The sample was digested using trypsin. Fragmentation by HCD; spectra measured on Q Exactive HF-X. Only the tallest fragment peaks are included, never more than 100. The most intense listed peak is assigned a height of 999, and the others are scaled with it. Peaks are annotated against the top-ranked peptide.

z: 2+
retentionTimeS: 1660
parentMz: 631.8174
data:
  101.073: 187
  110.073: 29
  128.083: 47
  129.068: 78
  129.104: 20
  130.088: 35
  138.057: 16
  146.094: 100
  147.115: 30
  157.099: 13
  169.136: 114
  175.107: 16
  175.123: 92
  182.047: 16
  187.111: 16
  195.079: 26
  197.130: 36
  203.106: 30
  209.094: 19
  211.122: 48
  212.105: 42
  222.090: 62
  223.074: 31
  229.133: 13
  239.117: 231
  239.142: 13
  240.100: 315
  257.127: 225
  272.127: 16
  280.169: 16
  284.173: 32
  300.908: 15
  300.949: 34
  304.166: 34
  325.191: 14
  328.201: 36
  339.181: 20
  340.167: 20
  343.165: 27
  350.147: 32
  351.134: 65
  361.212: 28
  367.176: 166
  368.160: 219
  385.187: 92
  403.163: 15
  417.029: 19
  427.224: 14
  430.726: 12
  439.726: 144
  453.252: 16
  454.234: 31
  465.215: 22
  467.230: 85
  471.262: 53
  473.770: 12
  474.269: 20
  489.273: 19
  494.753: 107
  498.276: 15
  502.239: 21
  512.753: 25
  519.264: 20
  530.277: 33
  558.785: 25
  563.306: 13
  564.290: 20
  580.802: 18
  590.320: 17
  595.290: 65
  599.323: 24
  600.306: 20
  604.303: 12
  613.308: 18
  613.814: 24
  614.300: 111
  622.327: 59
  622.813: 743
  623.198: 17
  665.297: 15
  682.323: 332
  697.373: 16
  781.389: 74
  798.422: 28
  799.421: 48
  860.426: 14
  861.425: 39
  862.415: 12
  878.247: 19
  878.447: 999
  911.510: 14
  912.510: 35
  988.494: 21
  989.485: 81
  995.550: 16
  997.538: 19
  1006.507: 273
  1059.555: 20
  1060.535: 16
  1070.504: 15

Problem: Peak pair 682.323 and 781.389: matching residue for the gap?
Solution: Gap: 99.066 | Match: valine (V) | Residue mass: 99.068

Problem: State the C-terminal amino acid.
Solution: Residue: arginine (R).

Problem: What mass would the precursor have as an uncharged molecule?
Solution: Computed: 1261.620 Da. Method: (m/z − 1.00728) × 2.

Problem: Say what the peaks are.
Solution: 101.073 a1, 169.136 internal-PV-CO, 175.123 y1, 187.111 internal-VS, 197.130 internal-PV, 229.133 a2, 239.117 b2-H2O, 240.100 b2-NH3, 257.127 b2, 304.166 y2, 325.191 internal-QPV, 367.176 b3-H2O, 368.160 b3-NH3, 385.187 b3, 430.726 y7-H2O 2+, 439.726 y7 2+, 453.252 internal-QQPV, 465.215 b4-NH3, 467.230 y3, 494.753 y8-H2O 2+, 558.785 y9-H2O 2+, 563.306 b5-H2O, 564.290 b5-NH3, 595.290 y4, 622.813 precursor-H2O 2+, 665.297 y5-NH3, 682.323 y5, 781.389 y6, 861.425 y7-NH3, 878.447 y7, 988.494 y8-H2O, 989.485 y8-NH3, 1006.507 y8, 1070.504 b9-H2O

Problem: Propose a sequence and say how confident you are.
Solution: QQQPVSQYER (confidence 99%)

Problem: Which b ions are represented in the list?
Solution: b2 and b3.

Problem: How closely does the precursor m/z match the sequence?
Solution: The error is +12.0 ppm relative to the theoretical m/z of 631.8098.

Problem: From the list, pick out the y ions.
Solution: y1, y2, y3, y4, y5, y6, y7 and y8.

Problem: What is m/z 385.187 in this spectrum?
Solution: The peak at m/z 385.187 is b3: the first 3 residues (QQQ), charge 1+.